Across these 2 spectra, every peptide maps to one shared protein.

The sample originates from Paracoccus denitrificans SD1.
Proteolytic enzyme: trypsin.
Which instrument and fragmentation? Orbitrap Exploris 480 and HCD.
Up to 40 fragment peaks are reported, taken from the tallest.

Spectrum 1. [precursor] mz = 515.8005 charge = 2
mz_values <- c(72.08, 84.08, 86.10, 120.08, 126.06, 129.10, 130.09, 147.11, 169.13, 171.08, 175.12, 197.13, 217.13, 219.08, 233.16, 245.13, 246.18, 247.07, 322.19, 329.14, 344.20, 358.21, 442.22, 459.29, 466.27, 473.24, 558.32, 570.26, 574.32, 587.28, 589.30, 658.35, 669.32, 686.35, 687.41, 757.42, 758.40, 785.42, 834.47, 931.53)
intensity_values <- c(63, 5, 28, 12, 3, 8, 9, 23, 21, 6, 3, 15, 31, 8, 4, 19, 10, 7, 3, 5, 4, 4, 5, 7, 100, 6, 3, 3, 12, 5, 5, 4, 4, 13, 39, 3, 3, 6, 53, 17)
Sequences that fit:
* VPFLDNVVK: near certain, 99%
Peak assignments:
147.11: y1
246.18: y2
459.29: y4
574.32: y5
687.41: y6
834.47: y7
931.53: y8
466.27: y8++
197.13: b2
344.20: b3
686.35: b6
785.42: b7
129.10: y1-H2O
130.09: y1-NH3
669.32: b6-NH3
169.13: a2
658.35: a6
217.13: int. PF-CO
245.13: int. PF
329.14: int. DNV
358.21: int. PFL
473.24: int. PFLD
587.28: int. PFLDN
72.08: V immonium
84.08: K-NH3 immonium
86.10: L/I immonium
120.08: F immonium

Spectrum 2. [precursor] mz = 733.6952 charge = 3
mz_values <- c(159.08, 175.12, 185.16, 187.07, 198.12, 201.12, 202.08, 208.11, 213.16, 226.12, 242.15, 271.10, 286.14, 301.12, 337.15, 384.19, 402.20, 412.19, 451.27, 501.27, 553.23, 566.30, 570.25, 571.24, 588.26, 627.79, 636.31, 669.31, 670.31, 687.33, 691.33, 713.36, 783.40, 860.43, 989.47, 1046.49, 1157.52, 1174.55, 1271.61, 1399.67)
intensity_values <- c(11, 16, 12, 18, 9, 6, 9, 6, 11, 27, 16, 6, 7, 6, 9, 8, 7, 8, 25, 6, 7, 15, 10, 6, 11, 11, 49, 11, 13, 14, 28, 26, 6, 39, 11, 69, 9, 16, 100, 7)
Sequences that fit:
* GENSSLVIQPQGEFFDYLR: near certain, 99%
Peak assignments:
175.12: y1
451.27: y3
566.30: y4
713.36: y5
860.43: y6
989.47: y7
1046.49: y8
1174.55: y9
1271.61: y10
636.31: y10++
1399.67: y11
187.07: b2
301.12: b3
588.26: b6
687.33: b7
1157.52: y9-NH3
627.79: y10-NH3++
691.33: y11-H2O++
570.25: b6-H2O
670.31: b7-NH3
159.08: a2
185.16: int. LV-CO
198.12: int. QP-CO
201.12: int. SL
202.08: int. NS
213.16: int. LV
226.12: int. QP
242.15: int. IQ
402.20: int. NSSL
412.19: int. PQGE

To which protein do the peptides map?
Protease FtsH subunit HflC (Pden_3671, A1B894).

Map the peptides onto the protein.
VPFLDNVVK (54-62), GENSSLVIQPQGEFFDYLR (268-286).

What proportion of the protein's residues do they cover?
The peptides cover 28 of the 369 residues, i.e. 8%.